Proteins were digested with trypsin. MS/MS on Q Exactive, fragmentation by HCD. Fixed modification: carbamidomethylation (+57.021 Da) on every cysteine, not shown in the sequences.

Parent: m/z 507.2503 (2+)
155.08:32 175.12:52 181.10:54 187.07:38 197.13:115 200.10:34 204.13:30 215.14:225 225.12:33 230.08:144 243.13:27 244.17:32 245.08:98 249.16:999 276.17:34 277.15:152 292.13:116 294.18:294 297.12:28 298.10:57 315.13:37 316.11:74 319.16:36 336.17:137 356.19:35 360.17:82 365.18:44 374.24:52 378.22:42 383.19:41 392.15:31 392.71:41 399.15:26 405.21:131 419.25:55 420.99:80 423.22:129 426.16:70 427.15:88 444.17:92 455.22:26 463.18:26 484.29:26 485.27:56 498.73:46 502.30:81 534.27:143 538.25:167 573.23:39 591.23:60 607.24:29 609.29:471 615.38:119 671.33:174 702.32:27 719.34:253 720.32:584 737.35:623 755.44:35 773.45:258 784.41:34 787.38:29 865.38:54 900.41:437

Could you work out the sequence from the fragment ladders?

The uncharged mass of the precursor at m/z 507.2503 (2+) is 1012.486 Da.

y ladder from the C-terminus, baseline water + proton = 19.018:
y2 294.18: +275.16 = a gap that could be F + K
y3 423.22: +129.04 = E
y4 538.25: +115.03 = D
y5 609.29: +71.04 = A
y6 737.35: +128.06 = Q
y7 900.41: +163.06 = Y
The gap from the last y ion to the whole peptide (MH+) is 113.08, which corresponds to L/I

b series (read from the N-terminus; start 1.007, a proton):
b2 277.15: +276.14 = a gap that could be L/I + Y
b3 405.21: +128.06 = Q
b? 720.32: +315.11 = a gap that could be E + W
Interval from the last b ion to the full peptide (MH+ less H2O): 275.16 = a gap that could be F + K

These steps get as far as LYQADE[275.16], leaving the gaps open. L is written for L/I.

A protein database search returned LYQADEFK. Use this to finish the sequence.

275.16: FK, 275.163 by calculation
Whole peptide: calculated 1012.487 Da, measured 1012.486.

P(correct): 0.99
Peak assignments: y2 = 294.18 | y3 = 423.22 | y4 = 538.25 | y5 = 609.29 | y6 = 737.35 | y7 = 900.41 | b2 = 277.15 | b3 = 405.21 | b6 = 720.32 | y2-H2O = 276.17 | y6-H2O = 719.34 | y6-H2O^2 = 360.17 | a2 = 249.16 | precursor-NH3^2 = 498.73 | internal-AD = 187.07 | internal-QA = 200.10 | internal-DE = 245.08 | internal-YQ = 292.13 | internal-ADE-H2O = 298.10 | internal-QAD = 315.13 | internal-ADE = 316.11 | internal-DEF = 392.15 | internal-QADE = 444.17 | internal-ADEF = 463.18